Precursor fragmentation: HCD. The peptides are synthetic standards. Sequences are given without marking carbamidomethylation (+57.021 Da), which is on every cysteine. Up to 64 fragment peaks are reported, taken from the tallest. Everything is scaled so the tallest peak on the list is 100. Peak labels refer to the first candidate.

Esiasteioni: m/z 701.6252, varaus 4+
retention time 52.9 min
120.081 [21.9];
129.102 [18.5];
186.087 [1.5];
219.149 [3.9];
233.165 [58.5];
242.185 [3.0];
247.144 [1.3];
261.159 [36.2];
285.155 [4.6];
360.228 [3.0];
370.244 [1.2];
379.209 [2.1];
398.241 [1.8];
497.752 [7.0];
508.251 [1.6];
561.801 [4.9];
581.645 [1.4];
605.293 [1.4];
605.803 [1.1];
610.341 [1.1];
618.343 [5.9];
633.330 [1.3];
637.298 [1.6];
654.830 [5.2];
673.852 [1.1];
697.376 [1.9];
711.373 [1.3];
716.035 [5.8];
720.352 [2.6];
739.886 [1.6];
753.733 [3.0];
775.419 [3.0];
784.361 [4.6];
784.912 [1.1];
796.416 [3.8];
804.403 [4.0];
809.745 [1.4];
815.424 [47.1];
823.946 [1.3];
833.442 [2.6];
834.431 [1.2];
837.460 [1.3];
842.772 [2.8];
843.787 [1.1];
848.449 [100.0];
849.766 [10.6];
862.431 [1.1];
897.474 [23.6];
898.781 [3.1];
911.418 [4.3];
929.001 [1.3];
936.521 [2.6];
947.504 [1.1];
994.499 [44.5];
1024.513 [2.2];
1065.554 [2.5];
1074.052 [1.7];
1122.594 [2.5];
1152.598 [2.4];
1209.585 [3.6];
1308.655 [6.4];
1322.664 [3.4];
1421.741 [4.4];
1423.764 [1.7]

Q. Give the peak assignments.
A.
848.449  y(22)+++
233.165  a(2)
815.424  y(21)+++
994.499  y(8)
261.159  b(2)
897.474  y(23)+++
120.081  immonium F
497.752  y(8)++
618.343  y(10)++
716.035  y(18)+++
561.801  y(9)++
285.155  int(VGQ)
784.361  y(6)
804.403  y(13)++
219.149  int(FV-CO)
796.416  y(20)+++
360.228  b(3)
242.185  int(LK)
753.733  y(19)+++
1122.594  y(9)
379.209  y(3)
398.241  int(VGQI)
739.886  y(12)++
508.251  y(4)
637.298  y(5)
186.087  int(GQ)
247.144  int(FV)
784.912  b(14)++

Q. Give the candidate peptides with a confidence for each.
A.
1. LFVGQIPRGLDEQDLKPLFEEFGR	0.99

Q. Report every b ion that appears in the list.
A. b2, b3 and b14.

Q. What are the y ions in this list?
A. y3, y4, y5, y6, y8, y9, y10, y12, y13, y18, y19, y20, y21, y22 and y23.

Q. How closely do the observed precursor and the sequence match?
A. The calculated m/z is 701.6249, so the error is +0.4 ppm.